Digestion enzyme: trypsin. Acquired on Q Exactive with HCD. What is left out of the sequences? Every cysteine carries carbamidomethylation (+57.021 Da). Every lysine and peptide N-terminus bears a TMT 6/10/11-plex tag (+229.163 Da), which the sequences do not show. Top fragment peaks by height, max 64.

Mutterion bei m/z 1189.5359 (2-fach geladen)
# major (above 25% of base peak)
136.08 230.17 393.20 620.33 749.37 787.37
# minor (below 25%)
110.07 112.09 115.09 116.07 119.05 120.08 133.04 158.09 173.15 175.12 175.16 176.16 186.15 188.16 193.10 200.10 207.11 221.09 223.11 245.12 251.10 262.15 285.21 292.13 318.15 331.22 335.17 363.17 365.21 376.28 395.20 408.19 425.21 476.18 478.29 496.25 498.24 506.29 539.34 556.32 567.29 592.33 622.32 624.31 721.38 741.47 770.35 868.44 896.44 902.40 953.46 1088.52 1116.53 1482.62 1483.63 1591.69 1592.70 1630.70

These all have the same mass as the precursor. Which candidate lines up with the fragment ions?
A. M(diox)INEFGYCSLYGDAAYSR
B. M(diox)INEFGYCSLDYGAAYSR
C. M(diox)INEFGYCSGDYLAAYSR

B

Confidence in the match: good
Fragment assignments: 112.09 = R-NH3 immonium, 120.08 = F immonium, 133.04 = C(cam) immonium, 136.08 = Y immonium, 158.09 = y1-NH3, 175.12 = y1, 193.10 = GY-CO internal, 200.10 = GAA internal, 221.09 = GY internal, 223.11 = YS-CO internal, 230.17 = tag ion, 245.12 = y2-NH3, 251.10 = YS internal, 262.15 = y2, 292.13 = YGA internal, 363.17 = YGAA internal, 365.21 = a1, 393.20 = b1, 408.19 = y3-NH3, 425.21 = y3, 476.18 = CSLD internal, 478.29 = a2, 496.25 = y4, 506.29 = b2, 567.29 = y5, 592.33 = a3, 620.33 = b3, 624.31 = y6, 721.38 = a4, 749.37 = b4, 770.35 = y7-NH3, 787.37 = y7, 868.44 = a5, 896.44 = b5, 902.40 = y8, 953.46 = b6, 1088.52 = a7, 1116.53 = b7, 1482.62 = y13, 1483.63 = y13 iso1, 1591.69 = b11, 1592.70 = b11 iso1